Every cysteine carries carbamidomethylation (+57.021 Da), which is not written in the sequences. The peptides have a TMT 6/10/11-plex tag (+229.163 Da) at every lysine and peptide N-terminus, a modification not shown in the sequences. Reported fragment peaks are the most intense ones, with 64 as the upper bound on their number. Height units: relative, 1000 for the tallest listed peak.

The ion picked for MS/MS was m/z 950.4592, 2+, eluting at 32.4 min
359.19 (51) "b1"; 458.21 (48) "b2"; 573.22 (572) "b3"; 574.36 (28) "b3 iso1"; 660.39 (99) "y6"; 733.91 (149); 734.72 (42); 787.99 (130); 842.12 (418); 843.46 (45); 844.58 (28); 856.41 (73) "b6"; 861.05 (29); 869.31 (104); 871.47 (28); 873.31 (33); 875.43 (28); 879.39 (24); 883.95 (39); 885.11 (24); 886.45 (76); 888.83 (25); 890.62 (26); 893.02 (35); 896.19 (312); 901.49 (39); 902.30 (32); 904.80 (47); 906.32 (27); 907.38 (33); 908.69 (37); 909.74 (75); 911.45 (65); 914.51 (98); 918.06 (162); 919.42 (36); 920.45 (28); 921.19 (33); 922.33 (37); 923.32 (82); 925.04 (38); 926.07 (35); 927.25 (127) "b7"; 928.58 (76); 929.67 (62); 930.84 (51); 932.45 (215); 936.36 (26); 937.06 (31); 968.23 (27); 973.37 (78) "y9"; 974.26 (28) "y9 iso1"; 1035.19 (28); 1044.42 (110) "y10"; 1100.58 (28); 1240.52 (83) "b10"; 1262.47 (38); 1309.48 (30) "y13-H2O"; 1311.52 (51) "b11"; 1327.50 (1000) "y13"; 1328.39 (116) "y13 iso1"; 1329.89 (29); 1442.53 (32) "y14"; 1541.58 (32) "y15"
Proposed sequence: EVDPGEAPSEAPSETR
ID confidence: 90%
Molecular formula: C76[13C]4H127N20[15N]O32
Monoisotopic mass: 1898.9061 Da
Precursor error: -1.2 ppm
Intensity explained: 45%

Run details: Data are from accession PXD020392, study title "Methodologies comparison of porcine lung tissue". The sample derives from Sus scrofa domesticus. Lung proteins extracted by boiling in SDS/NP-40 lysis buffer, BCA and in-gel quantitation, TMT 11-plex labelling, peptide fractionation, Orbitrap LC-MS with MS2, SPS-MS3 or RTS-MS3 acquisition. Experimental condition: material: lung tissue; tmt mix: control and hydrogen sulfide inhalation lung samples; fraction: fraction 4. The digesting enzyme was trypsin. These are CID spectra acquired on Orbitrap Fusion Lumos. Fragment tolerance: 0.5 m/z.